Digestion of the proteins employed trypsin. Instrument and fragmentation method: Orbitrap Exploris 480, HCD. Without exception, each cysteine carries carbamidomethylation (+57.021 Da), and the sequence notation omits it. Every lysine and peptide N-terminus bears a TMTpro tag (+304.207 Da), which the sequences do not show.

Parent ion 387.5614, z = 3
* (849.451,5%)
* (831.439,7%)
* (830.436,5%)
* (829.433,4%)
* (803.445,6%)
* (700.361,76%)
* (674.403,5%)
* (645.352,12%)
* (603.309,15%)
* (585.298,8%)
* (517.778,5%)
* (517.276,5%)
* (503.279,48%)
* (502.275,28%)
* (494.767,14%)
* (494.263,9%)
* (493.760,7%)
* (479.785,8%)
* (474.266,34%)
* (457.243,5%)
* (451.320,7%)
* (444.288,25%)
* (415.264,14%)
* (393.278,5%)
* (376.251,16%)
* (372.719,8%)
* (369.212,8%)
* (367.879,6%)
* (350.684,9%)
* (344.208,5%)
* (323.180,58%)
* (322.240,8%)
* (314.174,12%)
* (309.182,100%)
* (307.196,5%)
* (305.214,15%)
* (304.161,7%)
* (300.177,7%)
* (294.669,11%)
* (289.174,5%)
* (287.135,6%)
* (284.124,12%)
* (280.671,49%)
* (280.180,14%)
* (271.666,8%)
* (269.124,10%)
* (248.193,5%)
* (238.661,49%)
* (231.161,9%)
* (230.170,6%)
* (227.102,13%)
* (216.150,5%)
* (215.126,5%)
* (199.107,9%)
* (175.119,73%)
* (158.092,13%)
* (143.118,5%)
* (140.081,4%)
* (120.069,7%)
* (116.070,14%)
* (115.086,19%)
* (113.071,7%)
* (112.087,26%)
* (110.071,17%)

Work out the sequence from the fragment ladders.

Neutral precursor mass: 1159.662 Da, from m/z 387.5614 at charge 3+.

Here is the y series, read from the C-terminus and starting from water plus a proton (19.018):
y1 175.119: +156.101 = R
y2 304.161: +129.042 = E
y4 474.266: +170.105 = maybe A + V, or G + L/I; order not shown
y5 603.309: +129.043 = E
y6 700.361: +97.052 = P
Delta (MH+ - last y): 460.31 = R with the terminal +304.21

Together the steps give RPE[170.105]ER, with each open stretch written as its mass.

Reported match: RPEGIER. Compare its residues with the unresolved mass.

GI weighs 170.106, for the gap of 170.105.
Calculated mass 1159.663 Da; observed 1159.662 Da.

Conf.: very strong, 99%
Assigned peaks: 112.087 is imm. R-NH3, 158.092 is y1-NH3, 175.119 is y1, 231.161 is b1^2+, 284.124 is int. PEG, 287.135 is y2-NH3, 304.161 is y2, 305.214 is intact tag, 344.208 is b3^2+, 350.684 is y6^2+, 372.719 is b4^2+, 457.243 is y4-NH3, 474.266 is y4, 585.298 is y5-H2O, 603.309 is y5, 700.361 is y6